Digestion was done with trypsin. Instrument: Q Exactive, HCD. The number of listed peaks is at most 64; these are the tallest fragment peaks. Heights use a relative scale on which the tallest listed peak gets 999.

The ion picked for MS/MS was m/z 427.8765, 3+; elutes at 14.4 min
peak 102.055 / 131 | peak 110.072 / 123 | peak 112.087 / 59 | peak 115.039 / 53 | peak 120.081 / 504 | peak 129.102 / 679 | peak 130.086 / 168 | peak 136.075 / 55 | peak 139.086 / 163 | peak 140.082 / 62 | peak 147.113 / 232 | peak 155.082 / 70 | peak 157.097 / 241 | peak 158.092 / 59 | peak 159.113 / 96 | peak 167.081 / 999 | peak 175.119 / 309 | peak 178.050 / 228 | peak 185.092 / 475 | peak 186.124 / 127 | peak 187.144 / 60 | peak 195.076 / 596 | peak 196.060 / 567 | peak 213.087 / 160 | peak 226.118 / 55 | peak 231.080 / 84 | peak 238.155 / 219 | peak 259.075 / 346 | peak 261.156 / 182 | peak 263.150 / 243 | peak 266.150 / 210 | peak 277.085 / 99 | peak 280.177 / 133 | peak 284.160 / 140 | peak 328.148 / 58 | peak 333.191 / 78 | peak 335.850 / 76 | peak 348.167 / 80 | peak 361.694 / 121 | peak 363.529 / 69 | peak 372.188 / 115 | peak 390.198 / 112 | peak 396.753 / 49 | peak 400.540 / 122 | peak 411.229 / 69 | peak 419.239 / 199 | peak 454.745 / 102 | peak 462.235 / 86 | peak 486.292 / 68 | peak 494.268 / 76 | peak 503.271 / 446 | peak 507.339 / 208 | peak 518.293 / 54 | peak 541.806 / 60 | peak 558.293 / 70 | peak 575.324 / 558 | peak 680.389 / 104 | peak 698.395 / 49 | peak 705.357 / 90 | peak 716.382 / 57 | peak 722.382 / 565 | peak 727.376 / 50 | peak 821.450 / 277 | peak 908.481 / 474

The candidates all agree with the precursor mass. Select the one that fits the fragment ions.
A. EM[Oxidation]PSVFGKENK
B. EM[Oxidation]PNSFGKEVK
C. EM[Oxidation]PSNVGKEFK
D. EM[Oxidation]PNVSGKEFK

A, i.e. EM[Oxidation]PSVFGKENK.

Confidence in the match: 99%
Fragment ions:
y1 +K: 147.113
y2 +N: 261.156
y3 +E: 390.198
y4 +K: 518.293
y6 +FG: 722.382
y6(2+): 361.694
y7 +V: 821.450
y7(2+): 411.229
y8 +S: 908.481
y8(2+): 454.745
y9(2+) +P: 503.271
y9(3+): 335.850
b2 +EM[Oxidation]: 277.085
y1-18: 129.102
y1-17: 130.086
y3-18: 372.188
y5-17: 558.293
y6-17: 705.357
y9-18(2+): 494.268
b2-64: 213.087
b2-18: 259.075
a1: 102.055
PSV-18 internal: 266.150
PSV internal: 284.160
FGK internal: 333.191
FGKE internal: 462.235
Imm-F: 120.081